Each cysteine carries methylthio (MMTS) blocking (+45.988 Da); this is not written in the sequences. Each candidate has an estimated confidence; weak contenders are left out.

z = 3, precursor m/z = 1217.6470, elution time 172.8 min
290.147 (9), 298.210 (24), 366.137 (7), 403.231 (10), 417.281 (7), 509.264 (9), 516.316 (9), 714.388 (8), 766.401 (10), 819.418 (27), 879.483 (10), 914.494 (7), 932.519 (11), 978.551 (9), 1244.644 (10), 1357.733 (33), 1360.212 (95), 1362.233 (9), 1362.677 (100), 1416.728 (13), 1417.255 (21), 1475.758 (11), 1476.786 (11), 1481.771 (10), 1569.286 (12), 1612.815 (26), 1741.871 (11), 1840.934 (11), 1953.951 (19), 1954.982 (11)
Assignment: LLAFASSELPPSQVASVIVEHIPAMLQSANVFER (confidence 0.90)
PTMs: none; Precursor mass error: +0.4 ppm; Cleavages seen: 9 of 33; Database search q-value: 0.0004; Protein match: Importin subunit beta-4 (KAP123, P40069); Protein positions: 340-373; Organism: Saccharomyces cerevisiae; Measured neutral mass: 3649.919 Da
Peaks accounted for:
1362.677 → y12
1360.212 → y25^2
819.418 → b8
1612.815 → y14
298.210 → b3
1741.871 → y15
1475.758 → y13
932.519 → b9
1840.934 → y16
403.231 → internal LAFA
516.316 → b5
290.147 → internal AFA
914.494 → b9-H2O

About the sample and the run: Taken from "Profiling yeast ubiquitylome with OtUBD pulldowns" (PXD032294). The sample comes from Saccharomyces cerevisiae. Conditions of this sample: material: whole cell lysate, affinity pulldown eluate; medium: YPD; time: mid-exponential phase. The protease used was trypsin. The instrument used was Q Exactive.